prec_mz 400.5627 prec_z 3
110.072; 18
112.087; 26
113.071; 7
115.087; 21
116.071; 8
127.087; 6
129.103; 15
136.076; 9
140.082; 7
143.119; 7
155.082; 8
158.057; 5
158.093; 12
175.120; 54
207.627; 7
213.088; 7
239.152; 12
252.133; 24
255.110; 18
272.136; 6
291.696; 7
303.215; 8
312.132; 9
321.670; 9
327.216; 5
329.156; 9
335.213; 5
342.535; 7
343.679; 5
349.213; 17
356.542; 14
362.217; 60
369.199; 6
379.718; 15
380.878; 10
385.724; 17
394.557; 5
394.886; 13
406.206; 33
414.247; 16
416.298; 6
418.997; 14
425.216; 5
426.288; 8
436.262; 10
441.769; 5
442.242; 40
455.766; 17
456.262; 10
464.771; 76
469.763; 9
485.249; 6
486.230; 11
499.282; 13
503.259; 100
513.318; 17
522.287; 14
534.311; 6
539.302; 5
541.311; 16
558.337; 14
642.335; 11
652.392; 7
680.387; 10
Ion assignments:
175.120 → y1+
406.206 → y4+
503.259 → y5+
252.133 → y5++
379.718 → y7++
436.262 → y8++
464.771 → y9++
362.217 → y10+++
272.136 → b2+
329.156 → b3+
442.242 → b4+
541.311 → b5+
349.213 → b6++
469.763 → b9++
158.093 → y1-NH3+
485.249 → y5-H2O+
486.230 → y5-NH3+
642.335 → y6-NH3+
321.670 → y6-NH3++
455.766 → y9-H2O++
456.262 → y9-NH3++
534.311 → y10-NH3++
255.110 → b2-NH3+
312.132 → b3-NH3+
425.216 → b4-NH3+
680.387 → b6-NH3+
414.247 → a4+
513.318 → a5+
394.557 → prec-H2O+++
394.886 → prec-NH3+++
127.087 → PG-CO internal
155.082 → PG internal
327.216 → RGL internal
112.087 → imm. R-NH3
Putative peptide: DRGLVRPGSSR
How sure: 0.90
Calculated mass: 1198.6531 Da
Precursor mass error: +11.0 ppm
Share of listed intensity explained: 71%
Bond coverage: 9 of 10
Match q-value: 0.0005
Organism: Homo sapiens

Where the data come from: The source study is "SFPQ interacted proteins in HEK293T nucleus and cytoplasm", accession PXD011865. Species: Homo sapiens. Sample conditions: strain: HEK293T; material: nuclear fraction; extract: anti-SFPQ immunoprecipitation. The proteins had been digested by trypsin. These are HCD spectra acquired on LTQ Orbitrap Elite.